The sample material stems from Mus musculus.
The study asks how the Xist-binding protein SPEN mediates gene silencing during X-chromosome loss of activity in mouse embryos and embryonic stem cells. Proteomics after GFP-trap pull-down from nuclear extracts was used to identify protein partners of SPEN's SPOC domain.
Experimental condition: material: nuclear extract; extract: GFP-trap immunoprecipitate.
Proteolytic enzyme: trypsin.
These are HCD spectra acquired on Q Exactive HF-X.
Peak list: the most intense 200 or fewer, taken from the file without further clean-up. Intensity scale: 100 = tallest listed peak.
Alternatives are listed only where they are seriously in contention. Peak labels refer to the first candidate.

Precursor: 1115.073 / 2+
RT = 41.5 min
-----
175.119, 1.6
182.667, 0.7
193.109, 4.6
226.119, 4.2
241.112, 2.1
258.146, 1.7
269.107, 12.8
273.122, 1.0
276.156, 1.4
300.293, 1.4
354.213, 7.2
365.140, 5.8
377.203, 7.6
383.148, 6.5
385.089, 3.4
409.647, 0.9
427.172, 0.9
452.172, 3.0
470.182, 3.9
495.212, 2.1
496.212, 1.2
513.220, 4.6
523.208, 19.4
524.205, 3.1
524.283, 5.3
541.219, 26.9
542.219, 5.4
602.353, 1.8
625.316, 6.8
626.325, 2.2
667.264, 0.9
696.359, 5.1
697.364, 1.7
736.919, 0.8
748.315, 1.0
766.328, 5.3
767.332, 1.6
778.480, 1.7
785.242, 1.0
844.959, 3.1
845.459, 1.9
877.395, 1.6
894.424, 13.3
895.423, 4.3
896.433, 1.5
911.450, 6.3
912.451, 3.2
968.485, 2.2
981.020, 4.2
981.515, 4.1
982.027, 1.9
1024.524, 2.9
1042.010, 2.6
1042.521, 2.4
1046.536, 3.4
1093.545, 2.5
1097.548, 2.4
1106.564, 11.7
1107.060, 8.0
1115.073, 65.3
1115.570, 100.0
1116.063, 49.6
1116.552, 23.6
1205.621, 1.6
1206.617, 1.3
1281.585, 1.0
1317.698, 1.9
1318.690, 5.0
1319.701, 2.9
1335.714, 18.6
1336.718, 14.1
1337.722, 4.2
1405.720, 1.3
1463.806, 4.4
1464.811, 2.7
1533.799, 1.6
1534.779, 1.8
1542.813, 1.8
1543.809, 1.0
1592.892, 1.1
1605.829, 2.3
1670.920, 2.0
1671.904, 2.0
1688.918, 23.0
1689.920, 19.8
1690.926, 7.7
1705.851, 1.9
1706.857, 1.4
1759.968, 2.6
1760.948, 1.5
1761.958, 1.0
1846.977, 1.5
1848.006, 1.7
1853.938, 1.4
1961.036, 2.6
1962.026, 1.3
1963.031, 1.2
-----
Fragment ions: 276.156 (y2 +EK) | 377.203 (y3 +T) | 625.316 (y5 +TF) | 696.359 (y6 +A) | 911.450 (y8 +SQ) | 1024.524 (y9 +L) | 1335.714 (y12 +PTL) | 1463.806 (y13 +K) | 1688.918 (y15 +PQ) | 844.959 (y15++) | 1759.968 (y16 +A) | 1846.977 (y17 +S) | 1961.036 (y18 +N) | 981.020 (y18++) | 1046.536 (y19++ +M) | 269.107 (b2 +HM) | 383.148 (b3 +N) | 470.182 (b4 +S) | 541.219 (b5 +A) | 766.328 (b7 +PQ) | 894.424 (b8 +K) | 1205.621 (b11 +PTL) | 1318.690 (b12 +L) | 1405.720 (b13 +S) | 1533.799 (b14 +Q) | 1705.851 (b16 +AT) | 1042.010 (b19++ +FTE) | 258.146 (y2-H2O) | 1317.698 (y12-H2O) | 1670.920 (y15-H2O) | 365.140 (b3-H2O) | 452.172 (b4-H2O) | 523.208 (b5-H2O) | 748.315 (b7-H2O) | 877.395 (b8-NH3) | 968.485 (b18-H2O++) | 241.112 (a2) | 513.220 (a5) | 1106.564 (parent-NH3++) | 1115.073 (parent++) | 226.119 (int(PQ)) | 354.213 (int(PQK)) | 542.219 (b5 iso1) | 697.364 (y6 iso1) | 767.332 (b7 iso1) | 845.459 (y15++ iso1) | 895.423 (b8 iso1) | 896.433 (b8 iso2) | 912.451 (y8 iso1) | 981.515 (y18++ iso1) | 1042.521 (b19++ iso1) | 1107.060 (parent-NH3++ iso1) | 1115.570 (parent++ iso1) | 1116.063 (parent++ iso2) | 1206.617 (b11 iso1) | 1319.701 (b12 iso1) | 1336.718 (y12 iso1) | 1337.722 (y12 iso2) | 1464.811 (y13 iso1) | 1689.920 (y15 iso1) | 1690.926 (y15 iso2) | 1706.857 (b16 iso1) | 1962.026 (y18 iso1) | 1963.031 (y18 iso2)
Suggested sequence: HMNSAPQKPTLLSQATFTEK, 99%
Mods: none | Chemical formula: C97H157N27O31S | Monoisotopic mass: 2228.1260 Da | Cleavages seen: 16 of 19 | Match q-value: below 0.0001 | Observed mass: 2228.131 Da